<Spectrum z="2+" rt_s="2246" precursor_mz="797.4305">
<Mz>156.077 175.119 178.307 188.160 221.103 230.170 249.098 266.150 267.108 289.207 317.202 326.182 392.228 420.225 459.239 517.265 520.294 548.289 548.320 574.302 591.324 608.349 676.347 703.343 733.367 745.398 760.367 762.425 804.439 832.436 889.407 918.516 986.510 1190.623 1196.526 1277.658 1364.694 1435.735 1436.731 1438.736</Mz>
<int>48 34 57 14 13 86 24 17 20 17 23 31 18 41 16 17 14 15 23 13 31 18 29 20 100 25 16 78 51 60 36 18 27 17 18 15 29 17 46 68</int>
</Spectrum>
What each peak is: 175.119 [y1]; 608.349 [y6]; 762.425 [y8]; 918.516 [y10]; 1190.623 [y13]; 1277.658 [y14]; 317.202 [b1]; 548.289 [b4]; 676.347 [b5]; 733.367 [b6]; 832.436 [b7]; 986.510 [b9]; 326.182 [y3-NH3]; 591.324 [y6-NH3]; 745.398 [y8-NH3]; 289.207 [a1]; 520.294 [a4]; 804.439 [a7]; 266.150 [int PPA]; 420.225 [int PGPPA]; 230.170 [tag ion]
Putative peptide: [+229.1629]-SSGSQGVPGPPAPAR (confidence 99%)
Mods: a TMT 6/10/11-plex tag on the N-terminus | Error: -0.6 ppm | Explained intensity: 59% | Backbone bonds with an ion: 8 of 14 | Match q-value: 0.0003 | From protein: PDZ domain-containing protein GIPC2 (Gipc2, Q9Z2H7) | Location: 26-40 | Measured neutral mass: 1592.846 Da | Order taken from the database: G3-S4, P8-G9, P10-A14

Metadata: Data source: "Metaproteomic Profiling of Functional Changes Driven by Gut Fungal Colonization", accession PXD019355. Derived from Mus musculus. The sample: material: jejunal tissue. Protease used: trypsin. Recorded with HCD fragmentation (instrument: Orbitrap Fusion Lumos).